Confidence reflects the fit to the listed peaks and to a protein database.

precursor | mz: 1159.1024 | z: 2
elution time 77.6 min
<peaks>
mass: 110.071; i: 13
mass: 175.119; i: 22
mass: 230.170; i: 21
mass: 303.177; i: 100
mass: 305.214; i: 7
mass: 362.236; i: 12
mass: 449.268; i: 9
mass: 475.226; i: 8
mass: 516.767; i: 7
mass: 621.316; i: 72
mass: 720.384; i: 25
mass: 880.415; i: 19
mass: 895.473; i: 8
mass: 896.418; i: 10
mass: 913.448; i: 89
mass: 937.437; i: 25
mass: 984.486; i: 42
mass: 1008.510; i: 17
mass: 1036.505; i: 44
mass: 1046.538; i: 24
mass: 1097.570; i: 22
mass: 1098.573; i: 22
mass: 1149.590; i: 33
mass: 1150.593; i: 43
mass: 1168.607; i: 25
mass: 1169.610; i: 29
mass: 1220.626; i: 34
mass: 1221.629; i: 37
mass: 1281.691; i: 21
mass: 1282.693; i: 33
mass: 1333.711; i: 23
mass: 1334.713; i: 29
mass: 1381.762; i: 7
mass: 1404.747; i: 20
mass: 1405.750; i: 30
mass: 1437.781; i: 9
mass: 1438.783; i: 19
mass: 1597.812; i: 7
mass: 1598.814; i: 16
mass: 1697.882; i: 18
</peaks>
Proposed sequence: (+304.21)-GSGDVC(+57.02)GVLALAPGANVGDGAR (very strong, 99%)
Modified residues: a TMTpro tag on the N-terminus and carbamidomethylation on C6; Formula: C90[13C]7H162N28[15N]2O33S; Monoisotopic mass: 2316.1817 Da; Explained intensity: 84%; Bond coverage: 14 of 21; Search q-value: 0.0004; From protein: Probable N-acetyltransferase 14 (Nat14, Q8BVG8)
Labelled peaks:
<peaks>
mass: 110.071; i: 13; assignment: unassigned
mass: 175.119; i: 22; assignment: y(1)
mass: 230.170; i: 21; assignment: unassigned
mass: 303.177; i: 100; assignment: y(3)
mass: 305.214; i: 7; assignment: intact tag
mass: 362.236; i: 12; assignment: b(1)
mass: 449.268; i: 9; assignment: b(2)
mass: 475.226; i: 8; assignment: y(5)
mass: 516.767; i: 7; assignment: unassigned
mass: 621.316; i: 72; assignment: b(4)
mass: 720.384; i: 25; assignment: b(5)
mass: 880.415; i: 19; assignment: b(6)
mass: 895.473; i: 8; assignment: unassigned
mass: 896.418; i: 10; assignment: y(10)-NH3
mass: 913.448; i: 89; assignment: y(10)
mass: 937.437; i: 25; assignment: b(7)
mass: 984.486; i: 42; assignment: y(11)
mass: 1008.510; i: 17; assignment: a(8)
mass: 1036.505; i: 44; assignment: b(8)
mass: 1046.538; i: 24; assignment: unassigned
mass: 1097.570; i: 22; assignment: y(12)
mass: 1098.573; i: 22; assignment: y(12) iso1
mass: 1149.590; i: 33; assignment: b(9)
mass: 1150.593; i: 43; assignment: prec-NH3(2+)
mass: 1168.607; i: 25; assignment: y(13)
mass: 1169.610; i: 29; assignment: y(13) iso1
mass: 1220.626; i: 34; assignment: b(10)
mass: 1221.629; i: 37; assignment: b(10) iso1
mass: 1281.691; i: 21; assignment: y(14)
mass: 1282.693; i: 33; assignment: unassigned
mass: 1333.711; i: 23; assignment: b(11)
mass: 1334.713; i: 29; assignment: b(11) iso1
mass: 1381.762; i: 7; assignment: unassigned
mass: 1404.747; i: 20; assignment: b(12)
mass: 1405.750; i: 30; assignment: b(12) iso1
mass: 1437.781; i: 9; assignment: y(16)
mass: 1438.783; i: 19; assignment: unassigned
mass: 1597.812; i: 7; assignment: y(17)
mass: 1598.814; i: 16; assignment: unassigned
mass: 1697.882; i: 18; assignment: unassigned
</peaks>

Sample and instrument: The study's record names Acyrthosiphon pisum and Mus musculus. The protein sample was treated with trypsin for digestion. Fragmentation by HCD.